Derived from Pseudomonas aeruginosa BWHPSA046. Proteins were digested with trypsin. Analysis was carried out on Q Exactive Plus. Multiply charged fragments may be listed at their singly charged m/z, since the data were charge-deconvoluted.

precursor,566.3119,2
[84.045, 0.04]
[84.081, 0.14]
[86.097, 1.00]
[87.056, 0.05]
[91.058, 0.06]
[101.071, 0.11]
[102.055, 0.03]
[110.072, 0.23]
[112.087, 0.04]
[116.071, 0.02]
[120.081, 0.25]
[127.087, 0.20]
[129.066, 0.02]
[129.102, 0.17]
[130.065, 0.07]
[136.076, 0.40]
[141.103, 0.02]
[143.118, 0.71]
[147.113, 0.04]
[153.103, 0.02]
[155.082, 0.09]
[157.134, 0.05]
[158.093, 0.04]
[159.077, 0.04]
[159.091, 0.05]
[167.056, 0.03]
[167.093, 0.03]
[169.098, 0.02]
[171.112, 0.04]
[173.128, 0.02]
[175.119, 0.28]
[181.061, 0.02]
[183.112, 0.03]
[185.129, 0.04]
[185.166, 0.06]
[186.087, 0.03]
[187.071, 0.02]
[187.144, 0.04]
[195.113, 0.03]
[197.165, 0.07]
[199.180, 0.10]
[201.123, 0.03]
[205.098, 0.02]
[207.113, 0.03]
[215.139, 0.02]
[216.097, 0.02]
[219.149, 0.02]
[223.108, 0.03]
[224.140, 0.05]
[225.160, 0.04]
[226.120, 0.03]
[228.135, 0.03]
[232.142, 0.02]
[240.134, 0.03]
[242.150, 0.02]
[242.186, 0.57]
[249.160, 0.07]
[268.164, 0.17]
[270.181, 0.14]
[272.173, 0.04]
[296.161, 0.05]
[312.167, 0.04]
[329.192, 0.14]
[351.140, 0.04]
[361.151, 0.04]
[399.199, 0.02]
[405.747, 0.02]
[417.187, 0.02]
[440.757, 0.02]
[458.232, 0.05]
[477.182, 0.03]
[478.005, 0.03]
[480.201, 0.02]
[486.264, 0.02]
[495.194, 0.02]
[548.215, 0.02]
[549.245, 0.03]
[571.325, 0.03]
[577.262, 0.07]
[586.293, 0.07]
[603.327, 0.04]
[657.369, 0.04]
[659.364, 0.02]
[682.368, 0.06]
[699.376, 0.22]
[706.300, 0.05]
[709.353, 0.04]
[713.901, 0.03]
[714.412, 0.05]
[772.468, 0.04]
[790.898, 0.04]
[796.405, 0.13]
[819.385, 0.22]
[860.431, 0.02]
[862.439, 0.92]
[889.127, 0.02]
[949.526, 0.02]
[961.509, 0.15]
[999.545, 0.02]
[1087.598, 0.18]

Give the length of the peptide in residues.
The peptide is 9 residues long.

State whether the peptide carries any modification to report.
Yes, carbamidomethylation on the N-terminus.

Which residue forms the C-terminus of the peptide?
Arginine [R].

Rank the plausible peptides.
1. (+57.02)-LVYLQEPGR (0.85)

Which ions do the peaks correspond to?
y1 = 175.12, y2 = 232.14, y3 = 329.19, y4 = 458.23, y5 = 586.29, y6 = 699.38, y7 = 862.44, y8 = 961.51, b1 = 171.11, b2 = 270.18, y1-NH3 = 158.09, y3-NH3 = 312.17, a1 = 143.12, a2 = 242.19, int. PG-CO = 127.09, int. PG = 155.08, int. LQ = 242.15, imm. E-H2O = 84.05, imm. L/I = 86.10, imm. Q = 101.07, imm. E = 102.06, imm. R-NH3 = 112.09, imm. Y = 136.08

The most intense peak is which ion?
That's imm. L/I at m/z 86.097, in other words the immonium ion of leucine or isoleucine.

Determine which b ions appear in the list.
b1 and b2.

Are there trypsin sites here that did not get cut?
No, none.

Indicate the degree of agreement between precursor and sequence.
The expected m/z is 566.3115, making the error +0.7 ppm.